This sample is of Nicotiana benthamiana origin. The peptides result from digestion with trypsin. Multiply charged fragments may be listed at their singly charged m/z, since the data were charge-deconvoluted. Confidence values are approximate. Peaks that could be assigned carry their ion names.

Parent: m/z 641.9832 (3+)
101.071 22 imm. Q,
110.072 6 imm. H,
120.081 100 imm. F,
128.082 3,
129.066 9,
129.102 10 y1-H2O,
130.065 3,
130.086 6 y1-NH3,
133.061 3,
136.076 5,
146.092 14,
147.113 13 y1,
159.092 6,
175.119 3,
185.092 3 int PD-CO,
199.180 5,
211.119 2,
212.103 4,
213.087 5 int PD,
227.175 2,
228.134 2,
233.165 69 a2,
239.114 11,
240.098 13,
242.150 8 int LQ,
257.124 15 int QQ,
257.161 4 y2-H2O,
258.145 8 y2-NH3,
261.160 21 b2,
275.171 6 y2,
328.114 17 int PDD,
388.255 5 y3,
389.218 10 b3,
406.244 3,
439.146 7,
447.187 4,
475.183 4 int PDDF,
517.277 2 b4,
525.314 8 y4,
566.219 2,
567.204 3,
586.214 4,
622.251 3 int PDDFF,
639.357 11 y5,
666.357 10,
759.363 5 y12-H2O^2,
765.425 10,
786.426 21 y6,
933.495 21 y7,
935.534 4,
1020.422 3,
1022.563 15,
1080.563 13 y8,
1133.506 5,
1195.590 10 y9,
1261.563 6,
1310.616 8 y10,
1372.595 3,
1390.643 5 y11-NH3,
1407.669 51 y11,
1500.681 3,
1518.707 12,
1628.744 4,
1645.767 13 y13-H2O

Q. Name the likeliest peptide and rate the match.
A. FLQQPDDFFFNHLQK, 99%

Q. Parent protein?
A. L-cysteine desulfhydrase (LOC104215557, A0A1U7V695, Nicotiana sylvestris), residues 73 to 87 (shared; other genes: 1).